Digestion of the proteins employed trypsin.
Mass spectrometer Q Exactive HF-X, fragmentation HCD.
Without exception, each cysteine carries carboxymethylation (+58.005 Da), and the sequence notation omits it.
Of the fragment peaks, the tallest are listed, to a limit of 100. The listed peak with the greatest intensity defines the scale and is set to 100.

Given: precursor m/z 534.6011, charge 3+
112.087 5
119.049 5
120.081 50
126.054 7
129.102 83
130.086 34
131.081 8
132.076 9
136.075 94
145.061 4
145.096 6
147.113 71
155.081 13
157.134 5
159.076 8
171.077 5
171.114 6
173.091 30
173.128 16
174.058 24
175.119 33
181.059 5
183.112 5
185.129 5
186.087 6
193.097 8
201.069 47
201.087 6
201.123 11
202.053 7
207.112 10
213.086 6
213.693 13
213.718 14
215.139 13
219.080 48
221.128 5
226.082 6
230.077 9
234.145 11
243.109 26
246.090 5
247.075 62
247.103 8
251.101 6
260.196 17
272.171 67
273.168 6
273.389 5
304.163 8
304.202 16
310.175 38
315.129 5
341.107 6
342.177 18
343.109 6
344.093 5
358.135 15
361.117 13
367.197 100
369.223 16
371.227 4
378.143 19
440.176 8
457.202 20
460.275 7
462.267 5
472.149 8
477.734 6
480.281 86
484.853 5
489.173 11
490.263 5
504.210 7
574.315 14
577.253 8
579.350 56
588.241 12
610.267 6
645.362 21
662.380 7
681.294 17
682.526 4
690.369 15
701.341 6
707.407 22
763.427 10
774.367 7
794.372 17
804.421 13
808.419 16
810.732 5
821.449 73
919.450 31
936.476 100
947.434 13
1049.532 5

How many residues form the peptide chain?
Its length is 15 residues.

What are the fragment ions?
147.113 y1; 260.196 y2; 460.275 y4; 574.315 y5; 645.362 y6; 808.419 y7; 201.087 b2; 315.129 b3; 681.294 b7; 794.372 b8; 129.102 y1-H2O; 130.086 y1-NH3; 371.227 y3-H2O; 173.091 a2; 136.075 Y immonium

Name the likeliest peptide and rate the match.
AENTHGAIYANAELK (0.99)

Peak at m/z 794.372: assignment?
The ion b8 accounts for m/z 794.372: the first 8 residues (AENTHGAI), charge 1+.

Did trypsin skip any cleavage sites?
No.